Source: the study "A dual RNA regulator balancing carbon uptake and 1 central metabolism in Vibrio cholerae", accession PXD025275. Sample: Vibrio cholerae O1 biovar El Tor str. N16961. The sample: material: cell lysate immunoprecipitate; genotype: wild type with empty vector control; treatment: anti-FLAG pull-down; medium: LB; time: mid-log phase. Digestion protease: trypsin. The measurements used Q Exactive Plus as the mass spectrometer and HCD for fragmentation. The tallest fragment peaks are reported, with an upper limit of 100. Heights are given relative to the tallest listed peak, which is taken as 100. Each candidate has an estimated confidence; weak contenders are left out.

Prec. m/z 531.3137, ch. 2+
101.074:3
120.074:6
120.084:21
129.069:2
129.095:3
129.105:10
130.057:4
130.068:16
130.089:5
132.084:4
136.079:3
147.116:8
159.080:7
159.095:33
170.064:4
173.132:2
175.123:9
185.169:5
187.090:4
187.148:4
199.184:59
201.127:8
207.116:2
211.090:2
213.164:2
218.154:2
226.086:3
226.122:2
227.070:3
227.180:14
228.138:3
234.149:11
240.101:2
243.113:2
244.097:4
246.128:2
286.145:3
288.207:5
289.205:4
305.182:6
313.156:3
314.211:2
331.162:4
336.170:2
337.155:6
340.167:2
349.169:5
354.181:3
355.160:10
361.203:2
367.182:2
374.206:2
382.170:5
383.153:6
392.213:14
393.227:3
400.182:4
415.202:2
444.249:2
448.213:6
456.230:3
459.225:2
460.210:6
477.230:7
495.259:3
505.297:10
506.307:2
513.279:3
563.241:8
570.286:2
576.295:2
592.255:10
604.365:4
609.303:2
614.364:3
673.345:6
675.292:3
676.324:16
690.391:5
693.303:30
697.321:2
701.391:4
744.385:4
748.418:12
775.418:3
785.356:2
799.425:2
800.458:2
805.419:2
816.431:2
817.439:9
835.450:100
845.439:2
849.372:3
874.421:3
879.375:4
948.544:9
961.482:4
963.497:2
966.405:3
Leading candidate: IISGSVLSGTK [confident]
PTMs: none; Molecular formula: C46H84N12O16; Calculated mass: 1060.6128 Da; Source protein: Na(+)-translocating NADH-quinone reductase subunit A (nqrA, Q9KPS1); Taxon: Vibrio cholerae; Precursor neutral mass: 1060.613 Da
Peak identities: {"y(3)": 305.18, "b(3)": 314.21, "int. SGSV": 331.16, "y(4)-H2O": 374.21, "y(4)": 392.21, "y(5)": 505.30, "y(6)": 604.37, "y(8)": 748.42, "y(9)-H2O": 817.44, "y(9)": 835.45, "y(10)": 948.54}